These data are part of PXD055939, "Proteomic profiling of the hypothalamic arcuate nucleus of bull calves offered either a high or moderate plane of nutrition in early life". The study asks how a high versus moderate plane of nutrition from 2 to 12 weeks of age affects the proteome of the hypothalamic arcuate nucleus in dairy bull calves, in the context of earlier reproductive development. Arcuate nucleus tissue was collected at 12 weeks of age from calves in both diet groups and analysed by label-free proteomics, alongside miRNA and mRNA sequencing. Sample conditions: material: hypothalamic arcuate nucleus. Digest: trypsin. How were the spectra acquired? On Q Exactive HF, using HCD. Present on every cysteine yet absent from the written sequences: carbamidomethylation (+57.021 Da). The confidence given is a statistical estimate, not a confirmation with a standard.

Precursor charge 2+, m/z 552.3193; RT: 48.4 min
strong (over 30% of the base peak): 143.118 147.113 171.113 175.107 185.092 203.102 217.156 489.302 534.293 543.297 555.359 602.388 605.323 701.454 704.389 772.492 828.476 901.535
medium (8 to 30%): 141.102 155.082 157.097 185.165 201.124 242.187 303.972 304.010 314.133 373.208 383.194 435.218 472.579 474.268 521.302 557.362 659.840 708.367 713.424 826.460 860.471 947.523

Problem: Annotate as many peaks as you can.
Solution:
901.54	y9
772.49	y8
602.39	y6
489.30	y5
203.10	b2
185.09	b2-18
147.11	y1
175.11	a2
701.45	y7
314.13	b3-18
201.12	y2-17

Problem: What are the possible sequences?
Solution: TTEAVITGIAK, confident, 99%